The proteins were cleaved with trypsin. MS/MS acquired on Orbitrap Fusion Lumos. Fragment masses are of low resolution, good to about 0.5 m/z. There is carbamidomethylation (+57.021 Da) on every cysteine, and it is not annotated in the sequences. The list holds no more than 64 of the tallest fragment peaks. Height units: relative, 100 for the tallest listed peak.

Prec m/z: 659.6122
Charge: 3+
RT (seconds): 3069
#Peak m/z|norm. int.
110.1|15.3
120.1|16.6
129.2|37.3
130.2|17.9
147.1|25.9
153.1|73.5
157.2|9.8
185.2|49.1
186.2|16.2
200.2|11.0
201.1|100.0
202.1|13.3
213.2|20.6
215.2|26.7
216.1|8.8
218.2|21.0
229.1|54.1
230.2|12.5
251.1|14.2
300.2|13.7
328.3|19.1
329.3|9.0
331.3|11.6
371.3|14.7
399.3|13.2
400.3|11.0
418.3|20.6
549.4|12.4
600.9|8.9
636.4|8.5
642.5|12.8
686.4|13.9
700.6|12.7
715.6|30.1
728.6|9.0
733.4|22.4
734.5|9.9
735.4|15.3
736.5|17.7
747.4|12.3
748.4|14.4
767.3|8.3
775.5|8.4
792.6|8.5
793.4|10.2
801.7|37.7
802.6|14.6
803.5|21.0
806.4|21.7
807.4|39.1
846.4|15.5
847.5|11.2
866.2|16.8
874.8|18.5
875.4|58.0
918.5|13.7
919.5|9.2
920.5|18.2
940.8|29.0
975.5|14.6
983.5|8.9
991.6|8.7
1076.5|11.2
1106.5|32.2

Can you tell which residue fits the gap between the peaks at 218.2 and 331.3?
The separation is 113.1, consistent with leucine or isoleucine (L/I) at residue mass 113.1.

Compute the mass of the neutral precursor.
It comes to 1975.815 Da, via (m/z − 1.00728) × 3.

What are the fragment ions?
* 147.1 = y1 +K
* 218.2 = y2 +A
* 331.3 = y3 +L
* 418.3 = y4 +S
* 549.4 = y5 +M
* 686.4 = y6 +H
* 846.4 = y7 +C
* 983.5 = y8 +H
* 715.6 = y13²⁺
* 801.7 = y15²⁺ +GD
* 874.8 = y16²⁺ +F
* 940.8 = y17²⁺ +M
* 229.1 = b2 +PM
* 806.4 = b8
* 129.2 = y1-H2O
* 200.2 = y2-H2O
* 201.1 = a2
* 110.1 = imm. H
* 120.1 = imm. F

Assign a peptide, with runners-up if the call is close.
PMFGDNGSGMHCHMSLAK (prob. 0.99)